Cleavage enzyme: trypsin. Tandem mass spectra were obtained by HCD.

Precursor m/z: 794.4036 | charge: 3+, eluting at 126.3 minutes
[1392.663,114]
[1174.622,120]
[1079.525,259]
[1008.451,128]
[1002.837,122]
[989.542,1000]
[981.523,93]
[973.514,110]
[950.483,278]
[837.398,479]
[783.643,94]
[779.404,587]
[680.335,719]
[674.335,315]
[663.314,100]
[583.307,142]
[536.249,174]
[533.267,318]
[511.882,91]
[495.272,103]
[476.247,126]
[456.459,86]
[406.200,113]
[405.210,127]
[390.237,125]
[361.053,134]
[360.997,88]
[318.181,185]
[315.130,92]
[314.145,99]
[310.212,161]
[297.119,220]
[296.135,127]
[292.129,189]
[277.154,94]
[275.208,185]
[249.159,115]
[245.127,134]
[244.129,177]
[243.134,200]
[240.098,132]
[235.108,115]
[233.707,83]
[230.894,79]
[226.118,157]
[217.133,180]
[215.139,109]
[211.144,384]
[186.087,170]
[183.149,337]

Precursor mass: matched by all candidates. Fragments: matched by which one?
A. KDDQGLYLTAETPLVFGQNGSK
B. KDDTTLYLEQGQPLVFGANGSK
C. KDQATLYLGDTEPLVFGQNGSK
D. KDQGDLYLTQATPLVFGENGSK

Answer: B, KDDTTLYLEQGQPLVFGANGSK. b and y ion matches: 3 for A, 14 for B, 3 for C and 5 for D.

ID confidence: 99%
Fragment annotation:
405.210  y4+
476.247  y5+
533.267  y6+
680.335  y7+
779.404  y8+
989.542  y10+
495.272  y10++
1174.622  y12+
244.129  b2+
674.335  b6+
837.398  b7+
950.483  b8+
1079.525  b9+
1392.663  b12+
663.314  y7-NH3+
226.118  b2-H2O+
183.149  int PL-CO
186.087  int QG
211.144  int PL
215.139  int TL
243.134  int LE
249.159  int LY-CO
277.154  int LY
297.119  int EQG-H2O
310.212  int PLV
314.145  int QGQ
315.130  int EQG
390.237  int LYL
406.200  int YLE